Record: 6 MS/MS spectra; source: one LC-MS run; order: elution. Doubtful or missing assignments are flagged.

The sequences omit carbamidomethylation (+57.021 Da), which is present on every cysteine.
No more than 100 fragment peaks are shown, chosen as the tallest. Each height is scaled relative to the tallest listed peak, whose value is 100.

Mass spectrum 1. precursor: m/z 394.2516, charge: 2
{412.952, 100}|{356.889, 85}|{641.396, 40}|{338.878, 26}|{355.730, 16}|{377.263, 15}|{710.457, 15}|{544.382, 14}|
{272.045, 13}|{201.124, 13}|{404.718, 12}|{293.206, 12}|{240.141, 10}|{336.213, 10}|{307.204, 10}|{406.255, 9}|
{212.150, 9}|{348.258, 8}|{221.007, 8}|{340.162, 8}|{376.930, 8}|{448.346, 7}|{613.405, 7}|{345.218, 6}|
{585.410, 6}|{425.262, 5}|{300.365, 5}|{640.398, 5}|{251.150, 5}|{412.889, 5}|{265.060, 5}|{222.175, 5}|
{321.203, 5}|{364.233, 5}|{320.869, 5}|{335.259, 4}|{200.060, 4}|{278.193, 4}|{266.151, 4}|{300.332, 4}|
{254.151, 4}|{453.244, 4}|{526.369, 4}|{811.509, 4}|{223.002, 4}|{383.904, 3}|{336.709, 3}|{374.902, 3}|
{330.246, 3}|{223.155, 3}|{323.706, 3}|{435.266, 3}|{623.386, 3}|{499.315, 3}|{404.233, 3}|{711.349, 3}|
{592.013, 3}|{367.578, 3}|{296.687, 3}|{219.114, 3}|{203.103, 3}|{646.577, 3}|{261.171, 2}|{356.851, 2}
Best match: no reliable match
Measured neutral mass: 786.489 Da

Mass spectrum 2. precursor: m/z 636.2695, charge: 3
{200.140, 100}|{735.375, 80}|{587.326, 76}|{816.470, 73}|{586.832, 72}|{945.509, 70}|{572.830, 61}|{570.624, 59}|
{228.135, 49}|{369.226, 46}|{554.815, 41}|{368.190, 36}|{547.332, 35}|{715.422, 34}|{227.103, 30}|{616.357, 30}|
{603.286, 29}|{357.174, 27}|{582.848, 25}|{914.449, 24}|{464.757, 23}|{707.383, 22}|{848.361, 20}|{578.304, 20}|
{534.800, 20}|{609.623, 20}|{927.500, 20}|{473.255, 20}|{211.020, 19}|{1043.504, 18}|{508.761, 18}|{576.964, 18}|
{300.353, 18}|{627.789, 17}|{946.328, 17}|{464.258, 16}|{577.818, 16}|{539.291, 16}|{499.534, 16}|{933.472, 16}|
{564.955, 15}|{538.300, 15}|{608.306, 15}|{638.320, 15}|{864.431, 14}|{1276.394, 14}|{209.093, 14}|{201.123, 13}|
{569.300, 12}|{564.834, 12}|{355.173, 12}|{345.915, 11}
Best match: K[+4.0251]AEDS[+79.9663]DSEPEPEDNVR[+6.0201] (35%); alternatively K[+4.0251]AEDSDS[+79.9663]EPEPEDNVR[+6.0201] (20%)
Measured neutral mass: 1905.787 Da
Explained peaks, taking the likeliest candidate: y6^2 = 368.190, y5 = 638.320, y6 = 735.375, b8-98 = 848.361, y7 = 864.431, b8 = 946.328

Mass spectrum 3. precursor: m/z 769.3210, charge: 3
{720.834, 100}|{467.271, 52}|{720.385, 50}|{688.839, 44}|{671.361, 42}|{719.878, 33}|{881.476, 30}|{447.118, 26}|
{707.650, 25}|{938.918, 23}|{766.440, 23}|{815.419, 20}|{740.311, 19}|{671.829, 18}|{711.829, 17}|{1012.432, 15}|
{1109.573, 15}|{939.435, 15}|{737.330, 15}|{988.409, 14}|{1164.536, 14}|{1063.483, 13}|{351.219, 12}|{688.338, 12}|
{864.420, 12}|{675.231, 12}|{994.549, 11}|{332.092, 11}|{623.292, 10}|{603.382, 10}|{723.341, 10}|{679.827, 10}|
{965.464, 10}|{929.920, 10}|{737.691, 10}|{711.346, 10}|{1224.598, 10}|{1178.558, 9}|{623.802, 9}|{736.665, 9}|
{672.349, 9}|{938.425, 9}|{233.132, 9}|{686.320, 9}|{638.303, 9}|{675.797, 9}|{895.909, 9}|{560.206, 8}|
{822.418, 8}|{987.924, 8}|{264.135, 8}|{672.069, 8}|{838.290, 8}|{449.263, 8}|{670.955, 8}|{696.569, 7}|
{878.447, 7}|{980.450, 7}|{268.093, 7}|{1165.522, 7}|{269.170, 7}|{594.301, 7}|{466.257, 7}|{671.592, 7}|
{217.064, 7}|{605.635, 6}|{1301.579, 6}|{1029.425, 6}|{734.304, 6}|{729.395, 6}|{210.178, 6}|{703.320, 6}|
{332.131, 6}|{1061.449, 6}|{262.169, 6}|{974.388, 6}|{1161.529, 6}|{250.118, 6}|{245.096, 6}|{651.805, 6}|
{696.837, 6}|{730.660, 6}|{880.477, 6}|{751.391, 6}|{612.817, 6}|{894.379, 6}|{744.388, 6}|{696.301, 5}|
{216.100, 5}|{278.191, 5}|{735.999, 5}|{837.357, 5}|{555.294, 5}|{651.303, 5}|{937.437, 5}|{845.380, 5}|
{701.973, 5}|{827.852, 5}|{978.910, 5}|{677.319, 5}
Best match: SPM[+15.9949]STNSSVHTGS[+79.9663]DVEQDAEK[+4.0251] (80%); alternatively SPM[+15.9949]STNSSVHT[+79.9663]GSDVEQDAEK[+4.0251] (10%)
Measured neutral mass: 2304.941 Da
Explained peaks, taking the likeliest candidate: y2-18 = 262.169, b3 = 332.131, y3 = 351.219, y5 = 594.301, y12-98^2 = 651.303, y12-98^2 iso1 = 651.805, y6 = 723.341, prec-98^3 = 736.665, y20^3 = 740.311, y7 = 822.418, y15-18^2 = 827.852, y8 = 937.437, y18-98^2 = 938.918, y18-18^2 = 978.910, b10-64 = 980.450, y18^2 = 987.924, y19-98^2 = 1012.432, b20-98^2 = 1029.425, y19^2 = 1061.449, y10-98 = 1063.483, y11-98 = 1164.536, y12-98 = 1301.579

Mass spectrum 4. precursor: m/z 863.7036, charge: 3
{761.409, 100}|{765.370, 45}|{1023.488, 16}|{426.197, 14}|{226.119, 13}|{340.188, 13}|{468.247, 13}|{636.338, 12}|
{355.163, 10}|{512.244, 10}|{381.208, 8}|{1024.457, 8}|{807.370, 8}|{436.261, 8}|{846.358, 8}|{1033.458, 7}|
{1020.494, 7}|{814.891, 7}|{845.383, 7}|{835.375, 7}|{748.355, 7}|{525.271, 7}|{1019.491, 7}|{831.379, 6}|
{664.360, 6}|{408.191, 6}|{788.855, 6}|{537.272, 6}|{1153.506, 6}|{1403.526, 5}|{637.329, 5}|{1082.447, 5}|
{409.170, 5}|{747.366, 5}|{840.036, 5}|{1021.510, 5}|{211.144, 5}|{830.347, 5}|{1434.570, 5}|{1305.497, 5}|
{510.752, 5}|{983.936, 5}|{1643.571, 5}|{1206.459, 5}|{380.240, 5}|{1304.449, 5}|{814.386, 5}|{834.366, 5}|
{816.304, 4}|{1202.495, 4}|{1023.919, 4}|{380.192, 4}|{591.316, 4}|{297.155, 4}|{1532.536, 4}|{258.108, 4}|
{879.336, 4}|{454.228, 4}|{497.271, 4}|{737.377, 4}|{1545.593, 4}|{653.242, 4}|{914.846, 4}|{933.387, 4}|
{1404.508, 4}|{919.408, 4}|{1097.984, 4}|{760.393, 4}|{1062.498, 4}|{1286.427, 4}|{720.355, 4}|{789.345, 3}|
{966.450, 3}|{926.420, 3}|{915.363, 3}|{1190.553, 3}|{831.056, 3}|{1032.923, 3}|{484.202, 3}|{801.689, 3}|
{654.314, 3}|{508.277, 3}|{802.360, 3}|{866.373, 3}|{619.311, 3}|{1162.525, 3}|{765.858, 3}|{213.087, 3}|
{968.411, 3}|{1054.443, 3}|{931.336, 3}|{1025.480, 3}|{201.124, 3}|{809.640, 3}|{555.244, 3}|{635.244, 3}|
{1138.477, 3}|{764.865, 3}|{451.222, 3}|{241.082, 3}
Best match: APQEVEEDDGR[+6.0201]S[+79.9663]GAGEDPPMPASR[+6.0201] (90%)
Theoretical neutral mass: 2588.0889 Da | Backbone bonds with an ion: 11 of 23 | Measured neutral mass: 2588.089 Da
Explained peaks: int. AGE = 258.108, b3 = 297.155, int. PQE = 355.163, y7^2 = 381.208, b4-18 = 408.191, b4-17 = 409.170, b4 = 426.197, y4 = 436.261, int. PQEV = 454.228, a5 = 497.271, b5 = 525.271, b6 = 654.314, y6 = 664.360, y7 = 761.409, y15^2 = 788.855, prec-98^3 = 831.056, y16^2 = 846.358, b17^2 = 914.846, y18-98^2 = 919.408, y18^2 = 968.411, y19-98^2 = 983.936, y19-18^2 = 1023.919, y19^2 = 1032.923, y20-98^2 = 1033.458, y10 = 1062.498, y20^2 = 1082.447, y21-98^2 = 1097.984, y21-17^2 = 1138.477, y12 = 1190.553, y22-17^2 = 1202.495

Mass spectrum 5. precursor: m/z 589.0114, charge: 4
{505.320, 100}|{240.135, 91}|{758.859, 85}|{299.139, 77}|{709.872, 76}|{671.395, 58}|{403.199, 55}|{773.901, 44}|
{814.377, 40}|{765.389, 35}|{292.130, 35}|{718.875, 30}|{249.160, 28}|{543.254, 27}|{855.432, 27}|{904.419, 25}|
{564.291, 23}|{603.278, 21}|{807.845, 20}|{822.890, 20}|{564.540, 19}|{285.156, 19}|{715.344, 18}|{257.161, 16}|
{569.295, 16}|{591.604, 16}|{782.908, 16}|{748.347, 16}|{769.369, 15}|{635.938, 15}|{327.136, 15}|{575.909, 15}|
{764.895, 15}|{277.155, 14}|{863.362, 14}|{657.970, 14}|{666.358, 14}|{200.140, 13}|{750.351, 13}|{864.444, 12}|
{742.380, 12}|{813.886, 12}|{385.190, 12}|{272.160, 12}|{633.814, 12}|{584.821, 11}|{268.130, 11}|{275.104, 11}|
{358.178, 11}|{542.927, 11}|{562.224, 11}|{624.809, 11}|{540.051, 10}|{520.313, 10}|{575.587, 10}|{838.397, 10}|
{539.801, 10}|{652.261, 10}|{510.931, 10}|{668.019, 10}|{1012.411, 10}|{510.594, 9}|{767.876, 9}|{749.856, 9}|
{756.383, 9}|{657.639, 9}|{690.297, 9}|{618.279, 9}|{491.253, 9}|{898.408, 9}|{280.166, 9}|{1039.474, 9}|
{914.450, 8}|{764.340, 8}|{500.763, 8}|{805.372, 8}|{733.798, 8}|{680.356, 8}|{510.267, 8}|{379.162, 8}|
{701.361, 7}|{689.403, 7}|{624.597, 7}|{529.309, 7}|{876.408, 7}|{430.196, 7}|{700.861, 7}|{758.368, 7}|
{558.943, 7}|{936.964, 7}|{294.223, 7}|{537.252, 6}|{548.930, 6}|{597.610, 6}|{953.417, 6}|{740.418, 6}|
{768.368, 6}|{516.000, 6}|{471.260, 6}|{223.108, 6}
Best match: GNIYYQSYEHR[+6.0201]S[+79.9663]PS[+79.9663]PNIR[+6.0201] (99%)
Theoretical neutral mass: 2352.0128 Da | Backbone bonds with an ion: 8 of 17 | Measured neutral mass: 2352.016 Da
Explained peaks: a3 = 257.161, b3-17 = 268.130, b3 = 285.156, y2 = 294.223, int. YQS = 379.162, y6^2 = 385.190, y8-98^2 = 500.763, y4 = 505.320, y9-98^2 = 569.295, y9^2 = 618.279, y10-98^2 = 633.814, y14^3 = 635.938, y6-98 = 671.395, y15^3 = 690.297, y11-98^2 = 715.344, y12-98^2 = 758.859, y11^2 = 764.340, y6 = 769.369, y12^2 = 807.845, y13-98^2 = 822.890, y7-98 = 838.397, y13-17^2 = 863.362, y14-98^2 = 904.419, y14^2 = 953.417

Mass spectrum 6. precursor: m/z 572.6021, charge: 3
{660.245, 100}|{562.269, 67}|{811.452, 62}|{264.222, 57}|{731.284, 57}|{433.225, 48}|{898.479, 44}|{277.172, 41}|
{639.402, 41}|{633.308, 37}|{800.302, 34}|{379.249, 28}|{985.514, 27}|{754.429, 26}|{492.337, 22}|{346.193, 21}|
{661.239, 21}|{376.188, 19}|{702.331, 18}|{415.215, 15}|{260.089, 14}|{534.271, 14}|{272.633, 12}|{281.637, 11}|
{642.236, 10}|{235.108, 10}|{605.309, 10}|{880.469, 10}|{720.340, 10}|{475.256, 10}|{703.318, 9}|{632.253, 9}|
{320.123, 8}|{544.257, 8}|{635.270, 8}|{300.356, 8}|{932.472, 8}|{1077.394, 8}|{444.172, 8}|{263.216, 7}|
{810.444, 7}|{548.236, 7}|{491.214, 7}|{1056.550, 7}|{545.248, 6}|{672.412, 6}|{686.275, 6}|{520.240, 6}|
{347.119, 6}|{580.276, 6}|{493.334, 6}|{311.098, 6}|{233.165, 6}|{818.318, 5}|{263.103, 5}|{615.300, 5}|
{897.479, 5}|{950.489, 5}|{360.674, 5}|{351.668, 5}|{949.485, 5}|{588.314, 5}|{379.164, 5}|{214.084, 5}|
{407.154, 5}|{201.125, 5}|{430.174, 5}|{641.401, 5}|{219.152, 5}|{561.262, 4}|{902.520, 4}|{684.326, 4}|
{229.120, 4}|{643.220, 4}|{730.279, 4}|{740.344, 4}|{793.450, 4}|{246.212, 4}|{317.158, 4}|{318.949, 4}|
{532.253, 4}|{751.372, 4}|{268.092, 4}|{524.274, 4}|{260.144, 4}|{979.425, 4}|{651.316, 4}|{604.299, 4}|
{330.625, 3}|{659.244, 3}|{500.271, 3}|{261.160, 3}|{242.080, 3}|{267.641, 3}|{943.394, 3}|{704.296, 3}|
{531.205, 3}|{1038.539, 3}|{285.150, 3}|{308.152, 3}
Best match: R[+6.0201]NS[+79.9663]SEASSGDFLDLK[+4.0251] (98%)
Theoretical neutral mass: 1714.7808 Da | Backbone bonds with an ion: 12 of 14 | Measured neutral mass: 1714.784 Da
Explained peaks: int. LD-28 = 201.125, int. LD = 229.120, int. FL-28 = 233.165, int. DF-28 = 235.108, int. SGD-18 = 242.080, y2-18 = 246.212, int. SGD = 260.089, b2-17 = 260.144, int. FL = 261.160, int. DF = 263.103, y2 = 264.222, b2 = 277.172, b5-98^2 = 281.637, b6-98^2 = 317.158, int. GDF = 320.123, b5^2 = 330.625, b3-98 = 346.193, int. SSGD = 347.119, b7-98^2 = 360.674, int. DFL = 376.188, y3 = 379.249, int. SGDF = 407.154, b4-98 = 433.225, b3 = 444.172, int. DFLD = 491.214, y4 = 492.337, b4 = 531.205, b5-98 = 562.269, a5 = 632.253, b6-98 = 633.308, y5 = 639.402, b5-18 = 642.236, b5-17 = 643.220, b5 = 660.245, b7-98 = 720.340, b6 = 731.284, y6 = 754.429, b7-18 = 800.302, y7 = 811.452, b7 = 818.318, y8-18 = 880.469, y8 = 898.479, b10-98 = 979.425, y9 = 985.514, y10-18 = 1038.539, y10 = 1056.550, b10 = 1077.394

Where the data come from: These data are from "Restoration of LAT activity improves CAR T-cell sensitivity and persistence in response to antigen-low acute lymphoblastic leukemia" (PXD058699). Origin (species): Homo sapiens. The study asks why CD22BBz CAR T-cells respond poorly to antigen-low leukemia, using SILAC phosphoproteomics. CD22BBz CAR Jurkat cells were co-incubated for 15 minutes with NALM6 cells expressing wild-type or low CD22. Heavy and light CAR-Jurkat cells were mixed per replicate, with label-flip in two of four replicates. Sample conditions: strain: Jurkat (CD22BBz CAR clone) co-incubated with NALM6; material: cells; time: 15 min co-incubation; extract: phosphopeptides (TiO2 and Fe-NTA enrichment); fraction: high pH fraction 6. enzyme=trypsin. The spectra come from Q Exactive HF-X, and fragmentation was by HCD.